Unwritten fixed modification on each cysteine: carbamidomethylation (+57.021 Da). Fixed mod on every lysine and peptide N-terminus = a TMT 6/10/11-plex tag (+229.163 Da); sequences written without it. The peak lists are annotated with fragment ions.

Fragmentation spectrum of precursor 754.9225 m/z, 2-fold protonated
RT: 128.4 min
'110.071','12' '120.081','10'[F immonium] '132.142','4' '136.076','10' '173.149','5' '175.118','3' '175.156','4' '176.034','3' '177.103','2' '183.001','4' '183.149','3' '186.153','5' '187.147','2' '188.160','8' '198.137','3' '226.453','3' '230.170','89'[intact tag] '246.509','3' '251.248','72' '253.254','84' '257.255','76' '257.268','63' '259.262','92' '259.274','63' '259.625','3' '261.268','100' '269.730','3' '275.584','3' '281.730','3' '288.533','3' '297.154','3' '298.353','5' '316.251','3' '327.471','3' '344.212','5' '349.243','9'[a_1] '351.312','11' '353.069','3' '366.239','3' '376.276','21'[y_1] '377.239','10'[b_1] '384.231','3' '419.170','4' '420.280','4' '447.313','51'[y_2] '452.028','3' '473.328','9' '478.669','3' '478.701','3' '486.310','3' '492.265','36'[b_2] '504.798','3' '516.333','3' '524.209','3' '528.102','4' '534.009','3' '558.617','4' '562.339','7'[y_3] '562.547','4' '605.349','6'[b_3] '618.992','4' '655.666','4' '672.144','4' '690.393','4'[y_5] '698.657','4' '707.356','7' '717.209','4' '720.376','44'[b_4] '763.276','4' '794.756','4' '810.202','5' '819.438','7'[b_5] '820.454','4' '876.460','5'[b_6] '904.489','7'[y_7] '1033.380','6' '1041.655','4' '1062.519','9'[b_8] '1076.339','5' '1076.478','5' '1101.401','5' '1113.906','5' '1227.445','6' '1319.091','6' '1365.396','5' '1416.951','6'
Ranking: {"FDLDVGAN[+0.9840]AK": "confident, 99%"}
Theoretical neutral mass: 1507.8288 Da
Share of listed intensity explained: 28%
Precursor neutral mass: 1507.830 Da
Order not fixed by the main ion series: none

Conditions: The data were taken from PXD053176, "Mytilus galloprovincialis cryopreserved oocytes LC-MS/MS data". Sampled organism(s): Mytilus galloprovincialis. The sample: material: oocytes; multiplexed conditions: seawater control, DMSO 1.5 M, ethylene glycol 1.5 M, each cryoprotectant with flash freezing or monitored slow freezing; fraction: 4. The proteins were cleaved with trypsin. Instrument of acquisition: LTQ Orbitrap Elite.